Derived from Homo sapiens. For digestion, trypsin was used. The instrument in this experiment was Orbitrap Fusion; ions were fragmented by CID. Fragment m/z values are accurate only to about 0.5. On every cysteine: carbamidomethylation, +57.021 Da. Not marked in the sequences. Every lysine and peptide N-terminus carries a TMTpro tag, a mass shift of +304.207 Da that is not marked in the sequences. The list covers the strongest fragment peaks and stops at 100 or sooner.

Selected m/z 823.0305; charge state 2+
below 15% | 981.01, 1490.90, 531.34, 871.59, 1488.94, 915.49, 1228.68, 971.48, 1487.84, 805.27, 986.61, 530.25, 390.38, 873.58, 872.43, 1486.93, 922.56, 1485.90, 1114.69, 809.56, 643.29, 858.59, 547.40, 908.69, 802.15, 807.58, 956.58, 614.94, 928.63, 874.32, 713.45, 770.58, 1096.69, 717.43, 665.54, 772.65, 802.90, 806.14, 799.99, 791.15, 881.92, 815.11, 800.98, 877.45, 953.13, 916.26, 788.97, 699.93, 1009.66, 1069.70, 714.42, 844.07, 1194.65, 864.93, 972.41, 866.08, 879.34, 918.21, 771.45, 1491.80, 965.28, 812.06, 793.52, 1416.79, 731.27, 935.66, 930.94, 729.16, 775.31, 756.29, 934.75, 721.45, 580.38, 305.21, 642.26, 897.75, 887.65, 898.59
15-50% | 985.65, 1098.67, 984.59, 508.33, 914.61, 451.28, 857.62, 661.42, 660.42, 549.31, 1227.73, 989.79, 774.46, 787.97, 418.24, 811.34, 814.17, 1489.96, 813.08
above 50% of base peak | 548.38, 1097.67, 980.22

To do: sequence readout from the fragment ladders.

Charge 2+ and m/z 823.0305 put the neutral mass of the precursor at 1644.046 Da.

In the y series, reading runs from the C-terminus and begins at water plus a proton (19.018):
y1 451.28: +432.26 = K(+304.21)
y2 548.38: +97.10 = P
y3 661.42: +113.04 = L/I
y5 871.59: +210.17 = possibly L/I + P (order not shown)
y6 928.63: +57.04 = G
y7 985.65: +57.02 = G
y8 1114.69: +129.04 = E
y9 1227.73: +113.04 = L/I
Last y ion to MH+: 417.32 = L/I with the terminal +304.21

b series, reading in from the N-terminus, initial value a proton (1.007):
b1 418.24: +417.23 = L/I with the terminal +304.21
b2 531.34: +113.10 = L/I
b3 660.42: +129.08 = E
b4 717.43: +57.01 = G
b ion 984.59: +267.16 = a gap that this step does not resolve
b ion 1097.67: +113.08 = L/I
b ion 1194.65: +96.98 = P
Between the last b ion and the whole peptide (MH+ - H2O): 432.39 = K(+304.21)

Sequence with mass gaps: LLEGG<210.17>LPK. L = Leu or Ile.

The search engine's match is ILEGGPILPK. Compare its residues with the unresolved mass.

PI weighs 210.137, for the gap of 210.17.
Peptide mass: 1644.047 Da (calculated).

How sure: high
Fragment matches:
- 451.28: y(1) +K
- 548.38: y(2) +P
- 661.42: y(3) +L
- 871.59: y(5) +PI
- 928.63: y(6) +G
- 985.65: y(7) +G
- 1114.69: y(8) +E
- 1227.73: y(9) +L
- 418.24: b(1) +I
- 531.34: b(2) +L
- 660.42: b(3) +E
- 717.43: b(4) +G
- 984.59: b(7) +GPI
- 1097.67: b(8) +L
- 1194.65: b(9) +P
- 530.25: y(2)-18
- 1096.69: y(8)-18
- 390.38: a(1)
- 956.58: a(7)
- 1069.70: a(8)
- 774.46: y(4) or b(5)
- 814.17: precursor-18^2+
- 549.31: y(2) 13C
- 872.43: y(5) 13C
- 986.61: y(7) 13C
- 1098.67: b(8) 13C
- 1228.68: y(9) 13C